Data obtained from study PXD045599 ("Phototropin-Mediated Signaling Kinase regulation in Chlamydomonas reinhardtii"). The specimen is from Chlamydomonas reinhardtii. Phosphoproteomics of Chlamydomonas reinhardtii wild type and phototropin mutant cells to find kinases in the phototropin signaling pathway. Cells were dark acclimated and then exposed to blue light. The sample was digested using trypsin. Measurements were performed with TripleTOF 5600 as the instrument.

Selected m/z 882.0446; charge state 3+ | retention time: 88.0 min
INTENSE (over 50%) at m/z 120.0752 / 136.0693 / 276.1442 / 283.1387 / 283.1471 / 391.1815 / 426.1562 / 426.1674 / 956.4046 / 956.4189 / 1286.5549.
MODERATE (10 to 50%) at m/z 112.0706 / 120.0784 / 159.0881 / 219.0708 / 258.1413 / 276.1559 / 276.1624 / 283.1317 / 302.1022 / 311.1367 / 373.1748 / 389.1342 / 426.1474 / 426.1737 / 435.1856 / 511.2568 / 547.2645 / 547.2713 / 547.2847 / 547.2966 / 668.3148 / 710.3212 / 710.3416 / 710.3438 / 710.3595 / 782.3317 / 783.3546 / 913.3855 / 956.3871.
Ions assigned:
276.1559,y2
391.1815,y3
547.2713,y5
710.3416,y6
956.4046,y8
1286.5549,y11
311.1367,b2
426.1674,b3
782.3317,b6
913.3855,b7
258.1413,y2-H2O
373.1748,y3-H2O
283.1471,a2
435.1856,int. YGVD
120.0784,imm F
Assignment: YFDLQDMENTTGSWDMYGVDEK - 90%
Formula: C115H162N26O42S2 | Precursor mass error: +12.8 ppm | Explained intensity: 39% | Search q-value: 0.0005 | Source protein: Photosystem I reaction center subunit VI, chloroplastic (PSAH, P13352) | Residues: 38-59